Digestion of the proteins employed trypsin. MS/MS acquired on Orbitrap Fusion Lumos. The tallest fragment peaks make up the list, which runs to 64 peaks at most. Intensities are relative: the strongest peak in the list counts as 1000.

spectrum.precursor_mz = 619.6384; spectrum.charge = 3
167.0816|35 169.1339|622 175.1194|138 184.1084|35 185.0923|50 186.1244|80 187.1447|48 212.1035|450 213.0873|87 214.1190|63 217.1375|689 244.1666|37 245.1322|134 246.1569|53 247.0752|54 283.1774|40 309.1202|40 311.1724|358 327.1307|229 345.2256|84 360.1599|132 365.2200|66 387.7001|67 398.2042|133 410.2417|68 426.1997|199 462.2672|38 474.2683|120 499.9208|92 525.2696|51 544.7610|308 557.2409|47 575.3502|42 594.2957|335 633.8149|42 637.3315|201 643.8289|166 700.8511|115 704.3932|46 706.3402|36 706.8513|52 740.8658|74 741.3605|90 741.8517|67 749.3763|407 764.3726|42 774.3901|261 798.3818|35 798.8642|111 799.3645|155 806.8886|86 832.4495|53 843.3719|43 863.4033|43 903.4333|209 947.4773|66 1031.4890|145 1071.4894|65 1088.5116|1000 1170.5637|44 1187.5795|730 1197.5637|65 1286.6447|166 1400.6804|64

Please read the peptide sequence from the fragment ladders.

Since the precursor at m/z 619.6384 has charge 3+, its neutral mass is 1855.893 Da.

The y ions, taken from the C-terminus, build up from water plus a proton (19.018):
y1 175.1194: +156.1016 = R
y2 246.1569: +71.0375 = A
y3 345.2256: +99.0687 = V
y4 474.2683: +129.0427 = E
y5 637.3315: +163.0632 = Y
y6 774.3901: +137.0586 = H
y7 903.4333: +129.0432 = E
y8 1031.4890: +128.0557 = Q
y9 1088.5116: +57.0226 = G
y10 1187.5795: +99.0679 = V
y11 1286.6447: +99.0652 = V
y12 1400.6804: +114.0357 = N
Step from the final y ion to the whole peptide (MH+): 456.22 = an unresolved gap

In the b series, reading runs from the N-terminus and begins at a proton (1.007):
b2 245.1322: +244.1249 = a gap (could be F + P, or L/I + M, in either order)
b3 360.1599: +115.0277 = D

From b 360.1599, y 1400.6804 and the neutral mass: 97.07 = P

Result: (244.1249 Da)DPNVVGQEHYEVAR, incomplete where a mass is shown.

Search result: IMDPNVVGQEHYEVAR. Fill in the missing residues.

- IM: calculated 244.125, observed 244.1249
The whole peptide comes to 1855.889 Da, against 1855.893 measured.

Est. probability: 0.99
Fragment annotation:
| m/z | ion |
|---|---|
| 175.1194 | y1 |
| 184.1084 | internal-PN-CO |
| 185.0923 | internal-DP-CO |
| 186.1244 | internal-NV-CO |
| 212.1035 | internal-PN |
| 213.0873 | internal-DP |
| 214.1190 | internal-NV |
| 217.1375 | a2 |
| 245.1322 | b2 |
| 246.1569 | y2 |
| 247.0752 | internal-MD |
| 311.1724 | internal-PNV |
| 327.1307 | internal-DPN |
| 345.2256 | y3 |
| 360.1599 | b3 |
| 387.7001 | y6(2+) |
| 410.2417 | internal-PNVV |
| 426.1997 | internal-DPNV |
| 474.2683 | y4 |
| 499.9208 | y13(3+) |
| 544.7610 | y9(2+) |
| 594.2957 | y10(2+) |
| 637.3315 | y5 |
| 643.8289 | y11(2+) |
| 700.8511 | y12(2+) |
| 740.8658 | y13-NH3(2+) |
| 749.3763 | y13(2+) |
| 774.3901 | y6 |
| 798.3818 | y14-NH3(2+) |
| 806.8886 | y14(2+) |
| 863.4033 | y15-H2O(2+) |
| 903.4333 | y7 |
| 1031.4890 | y8 |
| 1071.4894 | y9-NH3 |
| 1088.5116 | y9 |
| 1170.5637 | y10-NH3 |
| 1187.5795 | y10 |
| 1286.6447 | y11 |
| 1400.6804 | y12 |